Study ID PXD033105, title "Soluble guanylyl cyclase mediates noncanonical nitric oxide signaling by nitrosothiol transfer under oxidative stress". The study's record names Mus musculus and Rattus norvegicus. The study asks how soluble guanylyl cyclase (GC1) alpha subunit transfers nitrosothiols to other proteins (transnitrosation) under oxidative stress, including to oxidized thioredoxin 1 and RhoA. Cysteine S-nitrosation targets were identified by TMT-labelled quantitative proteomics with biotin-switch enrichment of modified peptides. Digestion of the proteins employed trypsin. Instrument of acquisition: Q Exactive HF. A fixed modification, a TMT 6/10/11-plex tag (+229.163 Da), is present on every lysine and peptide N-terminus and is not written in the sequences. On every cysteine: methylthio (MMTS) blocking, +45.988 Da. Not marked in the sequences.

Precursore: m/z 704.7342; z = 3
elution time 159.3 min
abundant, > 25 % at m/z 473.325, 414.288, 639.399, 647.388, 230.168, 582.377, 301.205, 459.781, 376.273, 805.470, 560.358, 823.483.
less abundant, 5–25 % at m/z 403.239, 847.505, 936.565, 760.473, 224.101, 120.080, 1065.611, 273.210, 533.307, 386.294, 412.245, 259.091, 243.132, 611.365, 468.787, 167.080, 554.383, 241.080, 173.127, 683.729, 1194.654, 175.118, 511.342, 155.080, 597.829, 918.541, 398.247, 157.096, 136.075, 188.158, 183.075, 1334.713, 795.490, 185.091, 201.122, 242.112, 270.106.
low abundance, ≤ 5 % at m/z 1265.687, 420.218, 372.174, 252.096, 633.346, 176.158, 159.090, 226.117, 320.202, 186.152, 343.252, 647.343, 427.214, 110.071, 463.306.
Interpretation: ALPAGPSLEEASLSSPK
Certainty: very strong
Other possibilities: none in contention
Precursor error: -3.4 ppm; Backbone bonds with an ion: 15 of 16; Observed mass: 2111.181 Da; Residues the ladder does not order: P6-S7
Peak assignments:
ion	m/z
y1	376.273
y2	473.325
y3	560.358
y4	647.388
y5	760.473
y6	847.505
y7	918.541
b1	301.205
b2	414.288
b3	511.342
b4	582.377
b5	639.399
b7	823.483
b8	936.565
b9	1065.611
b10	1194.654
b11	1265.687
b7-H2O	805.470
b12-H2O	1334.713
a1	273.210
a2	386.294
a4	554.383
a7	795.490
internal GP	155.080
internal PS-CO	157.096
internal PS-H2O	167.080
internal SL-CO	173.127
internal PS	185.091
internal SL	201.122
internal GPS-H2O	224.101
internal PAG	226.117
internal EE-H2O	241.080
internal GPS	242.112
internal LE	243.132
internal EE	259.091
internal LEE	372.174
internal PSLE	427.214
whole tag	230.168